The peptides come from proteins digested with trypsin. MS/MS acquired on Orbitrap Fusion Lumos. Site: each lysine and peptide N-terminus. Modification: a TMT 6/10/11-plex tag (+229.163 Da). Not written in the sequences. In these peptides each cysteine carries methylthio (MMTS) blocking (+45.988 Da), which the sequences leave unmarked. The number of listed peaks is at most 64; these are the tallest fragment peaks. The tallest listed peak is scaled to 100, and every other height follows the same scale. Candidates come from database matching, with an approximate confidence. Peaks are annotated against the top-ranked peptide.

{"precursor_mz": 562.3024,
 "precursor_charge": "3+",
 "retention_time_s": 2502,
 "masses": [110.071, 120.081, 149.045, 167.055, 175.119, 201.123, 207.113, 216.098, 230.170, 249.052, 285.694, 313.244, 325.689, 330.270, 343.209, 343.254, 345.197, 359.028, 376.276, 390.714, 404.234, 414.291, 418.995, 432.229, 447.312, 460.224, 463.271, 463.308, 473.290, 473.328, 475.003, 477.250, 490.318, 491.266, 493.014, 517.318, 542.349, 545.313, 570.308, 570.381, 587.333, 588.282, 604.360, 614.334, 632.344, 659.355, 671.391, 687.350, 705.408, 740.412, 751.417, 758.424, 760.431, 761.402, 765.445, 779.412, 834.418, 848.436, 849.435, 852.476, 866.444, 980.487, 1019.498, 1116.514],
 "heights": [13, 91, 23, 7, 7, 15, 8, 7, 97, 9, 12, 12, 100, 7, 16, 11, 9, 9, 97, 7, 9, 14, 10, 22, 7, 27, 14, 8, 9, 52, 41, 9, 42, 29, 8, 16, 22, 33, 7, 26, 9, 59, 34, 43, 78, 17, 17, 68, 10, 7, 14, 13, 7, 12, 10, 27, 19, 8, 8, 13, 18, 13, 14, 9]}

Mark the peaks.
y1 +K 376.28 | y2 +N 490.32 | y3 +N 604.36 | y4 +T 705.41 | b1 +D 345.20 | b2 +S 432.23 | b3 +L 545.31 | b4 +S 632.34 | b5 +F 779.41 | b6 +S 866.44 | b7 +N 980.49 | y2-NH3 473.29 | y3-NH3 587.33 | b4-H2O 614.33 | b5-H2O 761.40 | b6-H2O 848.44 | a2 404.23 | a3 517.32 | a5 751.42 | Imm-F 120.08 | whole tag 230.17 | b6-H2O M+1 849.44

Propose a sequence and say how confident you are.
DSLSFSNTNNK - 99%

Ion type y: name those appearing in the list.
y1, y2, y3 and y4.

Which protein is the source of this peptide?
Complement C1q subcomponent subunit A (C1qa, P98086), residues 185 to 195.

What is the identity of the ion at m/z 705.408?
The peak at m/z 705.408 comes from y4, that is, the last 4 residues (TNNK), charge 1+.